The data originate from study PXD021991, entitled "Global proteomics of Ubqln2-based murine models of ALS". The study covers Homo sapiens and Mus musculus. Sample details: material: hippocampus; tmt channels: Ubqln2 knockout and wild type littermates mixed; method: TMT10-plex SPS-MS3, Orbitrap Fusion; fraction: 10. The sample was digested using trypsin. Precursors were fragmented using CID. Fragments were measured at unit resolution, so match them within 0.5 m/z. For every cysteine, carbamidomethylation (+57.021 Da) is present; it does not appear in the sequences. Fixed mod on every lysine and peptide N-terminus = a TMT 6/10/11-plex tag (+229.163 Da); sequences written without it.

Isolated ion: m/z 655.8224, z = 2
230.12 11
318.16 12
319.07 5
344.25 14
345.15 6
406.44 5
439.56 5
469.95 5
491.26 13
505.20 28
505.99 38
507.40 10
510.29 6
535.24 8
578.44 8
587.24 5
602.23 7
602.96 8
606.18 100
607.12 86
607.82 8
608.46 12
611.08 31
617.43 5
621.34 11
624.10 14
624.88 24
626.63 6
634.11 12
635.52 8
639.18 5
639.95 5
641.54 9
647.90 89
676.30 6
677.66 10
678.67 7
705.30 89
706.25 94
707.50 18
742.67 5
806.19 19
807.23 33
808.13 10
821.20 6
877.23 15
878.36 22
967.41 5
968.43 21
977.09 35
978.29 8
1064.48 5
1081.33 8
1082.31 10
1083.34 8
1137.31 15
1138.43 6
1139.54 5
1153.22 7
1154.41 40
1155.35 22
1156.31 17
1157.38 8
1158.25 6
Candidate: NFDAEAVCR
Reliability: 98%
Modified residues: only the fixed ones
Chemical formula: C52[13C]4H88N15[15N]O18S
Precursor mass error: +1.1 ppm
Share of listed intensity explained: 25%
Bond coverage: 6 of 8
Neutral mass: 1309.630 Da
Marked peaks: b1 at 344.25 | b2 at 491.26 | y4 at 505.20 | b3 at 606.18 | y5 at 634.11 | y6 at 705.30 | b5 at 806.19 | b6 at 877.23 | y8 at 967.41